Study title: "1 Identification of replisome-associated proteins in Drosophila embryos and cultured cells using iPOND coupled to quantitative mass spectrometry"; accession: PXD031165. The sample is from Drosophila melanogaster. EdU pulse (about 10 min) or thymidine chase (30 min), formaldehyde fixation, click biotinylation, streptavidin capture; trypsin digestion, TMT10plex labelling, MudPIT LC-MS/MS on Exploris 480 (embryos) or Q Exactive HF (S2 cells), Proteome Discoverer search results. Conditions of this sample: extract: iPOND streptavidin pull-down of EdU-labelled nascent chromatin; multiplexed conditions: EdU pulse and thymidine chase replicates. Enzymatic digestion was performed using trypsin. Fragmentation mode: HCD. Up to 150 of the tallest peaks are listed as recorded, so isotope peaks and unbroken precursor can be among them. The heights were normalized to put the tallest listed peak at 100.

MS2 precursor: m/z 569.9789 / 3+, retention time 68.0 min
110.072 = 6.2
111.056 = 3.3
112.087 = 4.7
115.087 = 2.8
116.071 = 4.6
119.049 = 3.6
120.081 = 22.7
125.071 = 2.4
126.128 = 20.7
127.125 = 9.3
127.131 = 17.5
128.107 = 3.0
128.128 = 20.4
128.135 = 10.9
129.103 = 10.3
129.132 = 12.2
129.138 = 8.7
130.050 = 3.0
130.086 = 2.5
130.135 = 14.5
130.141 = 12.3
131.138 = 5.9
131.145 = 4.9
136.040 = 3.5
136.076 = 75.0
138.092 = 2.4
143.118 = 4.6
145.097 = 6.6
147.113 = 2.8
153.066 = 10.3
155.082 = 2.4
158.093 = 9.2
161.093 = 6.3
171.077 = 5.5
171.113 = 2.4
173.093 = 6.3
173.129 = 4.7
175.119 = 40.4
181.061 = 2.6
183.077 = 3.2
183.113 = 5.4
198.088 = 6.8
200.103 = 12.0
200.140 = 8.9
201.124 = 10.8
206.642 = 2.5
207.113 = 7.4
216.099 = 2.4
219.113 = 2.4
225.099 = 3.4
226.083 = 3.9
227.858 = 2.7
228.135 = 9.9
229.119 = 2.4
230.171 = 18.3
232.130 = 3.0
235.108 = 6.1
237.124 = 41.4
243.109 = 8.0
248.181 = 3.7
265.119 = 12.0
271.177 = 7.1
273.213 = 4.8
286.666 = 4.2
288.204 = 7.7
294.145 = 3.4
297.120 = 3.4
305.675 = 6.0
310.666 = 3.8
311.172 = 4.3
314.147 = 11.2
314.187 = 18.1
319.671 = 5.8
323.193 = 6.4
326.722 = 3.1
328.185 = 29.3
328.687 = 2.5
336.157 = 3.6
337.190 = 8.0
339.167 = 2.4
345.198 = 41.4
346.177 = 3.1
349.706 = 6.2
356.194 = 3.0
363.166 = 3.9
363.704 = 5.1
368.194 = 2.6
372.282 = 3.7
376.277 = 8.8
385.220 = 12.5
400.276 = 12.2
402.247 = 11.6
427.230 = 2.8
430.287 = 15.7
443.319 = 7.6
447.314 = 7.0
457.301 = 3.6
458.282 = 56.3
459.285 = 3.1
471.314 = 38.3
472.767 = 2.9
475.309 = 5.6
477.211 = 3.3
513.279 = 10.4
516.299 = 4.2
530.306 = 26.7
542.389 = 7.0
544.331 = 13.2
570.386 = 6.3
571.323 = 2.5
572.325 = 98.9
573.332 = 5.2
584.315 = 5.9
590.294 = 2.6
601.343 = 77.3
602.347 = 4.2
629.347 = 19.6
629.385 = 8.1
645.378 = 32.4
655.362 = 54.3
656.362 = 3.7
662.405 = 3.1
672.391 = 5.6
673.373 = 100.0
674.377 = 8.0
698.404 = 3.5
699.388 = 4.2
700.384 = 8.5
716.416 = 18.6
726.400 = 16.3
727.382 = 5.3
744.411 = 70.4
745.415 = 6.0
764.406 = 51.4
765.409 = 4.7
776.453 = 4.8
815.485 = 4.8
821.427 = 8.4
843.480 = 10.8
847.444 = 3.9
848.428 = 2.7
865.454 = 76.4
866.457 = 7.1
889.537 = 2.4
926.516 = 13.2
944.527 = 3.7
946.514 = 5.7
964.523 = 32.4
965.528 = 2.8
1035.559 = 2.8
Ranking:
1. (+229.16)-DLNTAVTYAQNIR (0.99)
PTMs: a TMT 6/10/11-plex tag on the N-terminus
Molecular formula: C71[13C]4H123N20[15N]O24
Calculated mass: 1706.9154 Da
Explained intensity: 77%
From protein: Protein strawberry notch (sno, A8JUV0)
Location: 45-57
Protein's organism: Drosophila melanogaster
Observed mass: 1706.915 Da
Residues the ladder does not order: none
Matched peaks: 112.087 (Imm-R-NH3), 126.128 (reporter ion), 127.125 (reporter ion), 127.131 (reporter ion), 128.128 (reporter ion), 128.135 (reporter ion), 129.132 (reporter ion), 129.138 (reporter ion), 130.135 (reporter ion), 130.141 (reporter ion), 131.138 (reporter ion), 131.145 (reporter ion), 136.076 (Imm-Y), 143.118 (internal AV-CO), 145.097 (internal TA-CO), 155.082 (internal TA-H2O), 158.093 (y1-NH3), 171.113 (internal AV), 173.093 (internal TA), 173.129 (internal VT-CO), 175.119 (y1), 183.113 (internal VT-H2O), 198.088 (internal NT-H2O), 200.103 (internal AQ), 200.140 (internal LN-CO), 201.124 (internal VT), 207.113 (internal YA-CO), 216.099 (internal NT), 228.135 (internal LN), 230.171 (tag ion), 235.108 (internal YA), 237.124 (internal TY-CO), 243.109 (internal QN), 265.119 (internal TY), 271.177 (y2-NH3), 288.204 (y2), 314.147 (internal AQN), 336.157 (internal TYA), 345.198 (b1), 356.194 (internal QNI), 363.166 (internal YAQ), 385.220 (y3-NH3), 402.247 (y3), 427.230 (internal AQNI), 430.287 (a2), 458.282 (b2), 459.285 (b2 M+1), 477.211 (internal YAQN), 513.279 (y4-NH3), 530.306 (y4), 544.331 (a3), 572.325 (b3), 573.332 (b3 M+1), 584.315 (y5-NH3), 601.343 (y5), 602.347 (y5 M+1), 645.378 (a4), 655.362 (b4-H2O), 656.362 (b4-H2O M+1), 673.373 (b4), 674.377 (b4 M+1), 716.416 (a5), 726.400 (b5-H2O), 727.382 (b5-NH3), 744.411 (b5), 745.415 (b5 M+1), 764.406 (y6), 765.409 (y6 M+1), 815.485 (a6), 843.480 (b6), 847.444 (y7-H2O), 848.428 (y7-NH3), 865.454 (y7), 866.457 (y7 M+1), 926.516 (b7-H2O), 944.527 (b7), 946.514 (y8-H2O), 964.523 (y8), 965.528 (y8 M+1), 1035.559 (y9)